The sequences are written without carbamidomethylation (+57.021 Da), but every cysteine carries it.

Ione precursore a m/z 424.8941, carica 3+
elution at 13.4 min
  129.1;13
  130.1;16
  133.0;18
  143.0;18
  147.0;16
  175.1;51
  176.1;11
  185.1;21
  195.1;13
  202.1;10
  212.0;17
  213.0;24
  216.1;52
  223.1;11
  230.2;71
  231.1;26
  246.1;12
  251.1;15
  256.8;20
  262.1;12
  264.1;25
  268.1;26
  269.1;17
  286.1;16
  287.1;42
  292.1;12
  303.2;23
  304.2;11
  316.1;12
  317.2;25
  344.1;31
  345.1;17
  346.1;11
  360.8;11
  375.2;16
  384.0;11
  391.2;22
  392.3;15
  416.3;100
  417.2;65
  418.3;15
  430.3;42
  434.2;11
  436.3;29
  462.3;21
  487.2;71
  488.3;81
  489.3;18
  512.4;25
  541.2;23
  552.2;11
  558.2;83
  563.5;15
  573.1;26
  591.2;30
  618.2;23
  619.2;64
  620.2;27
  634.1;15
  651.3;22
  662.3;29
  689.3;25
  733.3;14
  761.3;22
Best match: RAYAEAVHLDK
Chance of being right: 90%
Other possibilities: none
Mods: none
Chemical formula: C56H89N17O17
Precursor mass error: -1.4 ppm
Backbone bonds with an ion: 8 of 10
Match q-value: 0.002
Observed mass: 1271.660 Da
Residues the ladder does not order: R1-Y3
Peak assignments: 129.1 -> a1 or y1-H2O | 130.1 -> y1-NH3 | 147.0 -> y1 | 262.1 -> y2 | 287.1 -> b5-H2O++ | 375.2 -> y3 | 391.2 -> b3 | 462.3 -> b4 | 512.4 -> y4 | 591.2 -> b5 | 662.3 -> b6 | 761.3 -> b7

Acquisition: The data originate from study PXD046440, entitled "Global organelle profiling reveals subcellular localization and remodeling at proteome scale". Species in the dataset: Homo sapiens and Human coronavirus OC43. Conditions of this sample: strain: HEK293; material: cells. Proteins were subjected to digestion with trypsin. Instrument: Orbitrap Fusion Lumos (fragmentation by HCD). Expect fragment mass errors of up to 0.5 m/z.